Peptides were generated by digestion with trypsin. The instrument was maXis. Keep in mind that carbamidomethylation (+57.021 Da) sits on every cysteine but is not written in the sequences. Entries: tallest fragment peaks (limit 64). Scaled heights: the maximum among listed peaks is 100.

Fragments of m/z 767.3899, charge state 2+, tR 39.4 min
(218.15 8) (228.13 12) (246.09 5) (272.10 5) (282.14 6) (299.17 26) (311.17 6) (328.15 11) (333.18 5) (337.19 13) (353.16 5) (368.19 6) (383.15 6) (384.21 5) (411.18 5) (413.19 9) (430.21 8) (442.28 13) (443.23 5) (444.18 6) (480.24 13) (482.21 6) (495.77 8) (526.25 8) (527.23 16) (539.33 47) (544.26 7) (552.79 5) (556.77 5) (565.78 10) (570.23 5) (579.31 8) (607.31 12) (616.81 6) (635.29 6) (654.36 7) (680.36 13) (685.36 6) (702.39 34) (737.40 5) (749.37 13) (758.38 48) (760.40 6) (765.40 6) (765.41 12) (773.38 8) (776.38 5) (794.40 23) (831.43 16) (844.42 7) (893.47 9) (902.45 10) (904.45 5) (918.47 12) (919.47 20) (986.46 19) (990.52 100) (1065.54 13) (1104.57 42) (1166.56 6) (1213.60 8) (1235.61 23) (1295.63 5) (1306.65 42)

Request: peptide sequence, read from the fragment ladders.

For the precursor at m/z 767.3899 in charge state 2+, the neutral mass is 1532.765 Da.

The y ladder begins at 19.018 (water plus a proton) and is read from the C-terminus:
y2 218.15: +199.13 = maybe A + K; order not shown
y3 333.18: +115.03 = D
y4 480.24: +147.06 = F
y5 579.31: +99.07 = V
y6 680.36: +101.05 = T
y7 794.40: +114.04 = N
y8 893.47: +99.07 = V
y9 990.52: +97.05 = P
y10 1104.57: +114.05 = N
y11 1235.61: +131.04 = M
y12 1306.65: +71.04 = A
Intact peptide (MH+) less the final y ion: 227.12 = maybe A + R, or L/I + N, or Q + V; order not shown

b series | from N-terminus | start H+ (1.007):
b2 228.13: +227.12 = maybe A + R, or L/I + N, or Q + V; order not shown
b3 299.17: +71.04 = A
b4 430.21: +131.04 = M
b5 544.26: +114.05 = N

That gives [227.12]AMNPVNTVFD[199.13]; these steps do not settle the rest.

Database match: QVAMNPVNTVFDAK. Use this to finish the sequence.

Gap 227.12 -> QV (227.127)
Gap 199.13 -> AK (199.132)
Its calculated mass is 1532.766 Da, and the precursor gives 1532.765.

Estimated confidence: almost certain, 99%
Ions assigned:
y9 990.52
precursor-18(2+) 758.38
y10 1104.57
y12 1306.65
b3 299.17
y11 1235.61
y7 794.40
b5-17 527.23
y4 480.24
y6 680.36
b2 228.13
b4-17 413.19
y8 893.47
y5 579.31
y9(2+) 495.77
y2 218.15
b4 430.21
b5 544.26
b3-17 282.14
internal NPV 311.17
y3 333.18
internal MN 246.09
y10(2+) 552.79